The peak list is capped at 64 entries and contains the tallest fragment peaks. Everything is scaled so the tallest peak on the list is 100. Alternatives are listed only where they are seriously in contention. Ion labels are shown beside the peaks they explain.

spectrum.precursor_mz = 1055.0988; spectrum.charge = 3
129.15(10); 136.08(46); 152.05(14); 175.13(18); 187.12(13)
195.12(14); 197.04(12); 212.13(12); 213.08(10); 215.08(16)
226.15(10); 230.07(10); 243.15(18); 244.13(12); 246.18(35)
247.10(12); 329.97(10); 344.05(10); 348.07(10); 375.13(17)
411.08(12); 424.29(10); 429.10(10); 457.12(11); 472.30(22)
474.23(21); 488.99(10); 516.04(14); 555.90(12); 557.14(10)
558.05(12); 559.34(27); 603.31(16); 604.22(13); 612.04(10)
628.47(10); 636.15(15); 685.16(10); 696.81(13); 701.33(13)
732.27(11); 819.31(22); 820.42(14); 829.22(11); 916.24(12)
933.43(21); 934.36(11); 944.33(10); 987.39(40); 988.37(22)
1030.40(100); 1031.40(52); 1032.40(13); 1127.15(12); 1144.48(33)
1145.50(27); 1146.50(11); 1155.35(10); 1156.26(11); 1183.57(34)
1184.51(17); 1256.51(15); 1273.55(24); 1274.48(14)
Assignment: no confident match
Precursor neutral mass: 3162.275 Da

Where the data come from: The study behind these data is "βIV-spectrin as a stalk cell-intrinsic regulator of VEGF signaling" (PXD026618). The sample derives from Mus musculus. Sample conditions: material: endothelial cells; extract: phosphopeptide enrichment, TiO2. The peptides were measured on Orbitrap Fusion Lumos. Fragment tolerance: 0.5 m/z.